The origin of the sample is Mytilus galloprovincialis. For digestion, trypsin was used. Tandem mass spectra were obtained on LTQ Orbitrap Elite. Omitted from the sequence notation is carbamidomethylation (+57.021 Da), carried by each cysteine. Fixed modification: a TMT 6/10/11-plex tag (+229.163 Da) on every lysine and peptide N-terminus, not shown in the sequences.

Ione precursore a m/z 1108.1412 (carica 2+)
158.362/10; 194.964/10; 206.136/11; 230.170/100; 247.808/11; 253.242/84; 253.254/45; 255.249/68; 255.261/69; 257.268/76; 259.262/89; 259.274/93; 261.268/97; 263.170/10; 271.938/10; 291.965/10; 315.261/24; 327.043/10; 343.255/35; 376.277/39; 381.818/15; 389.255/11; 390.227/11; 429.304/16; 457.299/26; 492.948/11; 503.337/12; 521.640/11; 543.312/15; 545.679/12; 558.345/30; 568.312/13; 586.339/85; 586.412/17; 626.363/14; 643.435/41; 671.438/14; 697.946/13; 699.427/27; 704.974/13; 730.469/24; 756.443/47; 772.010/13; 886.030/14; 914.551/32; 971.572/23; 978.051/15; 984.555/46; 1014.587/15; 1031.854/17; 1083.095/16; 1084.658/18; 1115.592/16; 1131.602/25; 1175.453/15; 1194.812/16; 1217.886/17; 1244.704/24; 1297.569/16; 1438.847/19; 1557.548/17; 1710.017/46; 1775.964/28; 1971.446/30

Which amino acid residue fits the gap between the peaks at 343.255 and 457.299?
Gap 114.044: asparagine (N), residue mass 114.043.

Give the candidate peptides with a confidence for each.
LNEIGVEFIGPSSGPIK
Estimated confidence: 0.99

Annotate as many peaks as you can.
intact tag 230.17
a1 315.26
b1 343.26
y1 376.28
a2 429.30
b2 457.30
a3 558.35
b3 586.34
y3 586.41
y4 643.44
b4 699.43
y5 730.47
b5 756.44
y7 914.55
y8 971.57
b7 984.56
y9 1084.66
b9 1244.70